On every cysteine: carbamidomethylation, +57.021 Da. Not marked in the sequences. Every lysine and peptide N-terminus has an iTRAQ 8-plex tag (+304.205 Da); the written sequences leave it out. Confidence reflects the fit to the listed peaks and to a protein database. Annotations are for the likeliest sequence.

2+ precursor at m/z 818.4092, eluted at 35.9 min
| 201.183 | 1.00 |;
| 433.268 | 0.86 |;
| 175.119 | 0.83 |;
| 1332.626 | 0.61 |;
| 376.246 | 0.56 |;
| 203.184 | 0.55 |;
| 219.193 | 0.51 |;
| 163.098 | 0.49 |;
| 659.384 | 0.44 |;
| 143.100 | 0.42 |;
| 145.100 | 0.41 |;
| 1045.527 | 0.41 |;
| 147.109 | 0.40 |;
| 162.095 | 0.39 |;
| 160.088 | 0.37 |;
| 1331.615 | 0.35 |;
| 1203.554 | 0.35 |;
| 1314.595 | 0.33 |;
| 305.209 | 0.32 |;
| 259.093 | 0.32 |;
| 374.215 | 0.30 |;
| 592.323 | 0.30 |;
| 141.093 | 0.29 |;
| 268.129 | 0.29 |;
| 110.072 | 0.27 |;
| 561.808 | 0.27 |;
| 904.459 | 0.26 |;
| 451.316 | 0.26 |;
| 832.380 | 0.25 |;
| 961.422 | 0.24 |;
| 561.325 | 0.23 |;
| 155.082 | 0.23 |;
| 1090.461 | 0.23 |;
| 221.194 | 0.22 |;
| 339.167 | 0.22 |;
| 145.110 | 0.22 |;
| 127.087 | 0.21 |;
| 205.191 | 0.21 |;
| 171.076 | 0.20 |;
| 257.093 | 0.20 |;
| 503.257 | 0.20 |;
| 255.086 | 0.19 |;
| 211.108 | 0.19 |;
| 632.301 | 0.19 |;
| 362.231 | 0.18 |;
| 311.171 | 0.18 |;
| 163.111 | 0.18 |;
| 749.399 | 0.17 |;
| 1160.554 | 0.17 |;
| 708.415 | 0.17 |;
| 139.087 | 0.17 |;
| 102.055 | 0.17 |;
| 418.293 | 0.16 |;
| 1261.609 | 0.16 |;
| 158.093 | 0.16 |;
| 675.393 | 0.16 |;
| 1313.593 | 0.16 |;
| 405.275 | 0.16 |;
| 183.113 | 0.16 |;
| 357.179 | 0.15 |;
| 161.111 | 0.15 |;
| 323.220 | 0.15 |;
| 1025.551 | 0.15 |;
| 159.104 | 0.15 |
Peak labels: y1 (175.12), y3 (374.22), y4 (503.26), y5 (632.30), y7 (832.38), y8 (961.42), y9 (1090.46), y10 (1203.55), b1 (433.27), b3 (675.39), y1-NH3 (158.09), a1 (405.28), immonium E (102.06)
Leading candidate: QLEEAEEEAQR, very high
Formula: C60[13C]7H110N19[15N]O27; Theoretical neutral mass: 1634.8054 Da; Precursor mass error: -1.0 ppm; Intensity explained: 22%; Bond coverage: 8 of 10; From protein: Myosin-9 (MYH9, P35579); Protein positions: 1878-1888
Likely also present: ATDAEADVASLNR/2 at m/z 818.92, with b3 (592.32), y6 (659.38), y10 (1045.53), y11 (1160.55), y12 (1261.61)

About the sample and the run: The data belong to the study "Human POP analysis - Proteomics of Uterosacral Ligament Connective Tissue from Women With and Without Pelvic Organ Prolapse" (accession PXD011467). Sample origin: Homo sapiens. The sample: material: uterosacral ligament connective tissue. Protease used: trypsin. These spectra were measured on Q Exactive.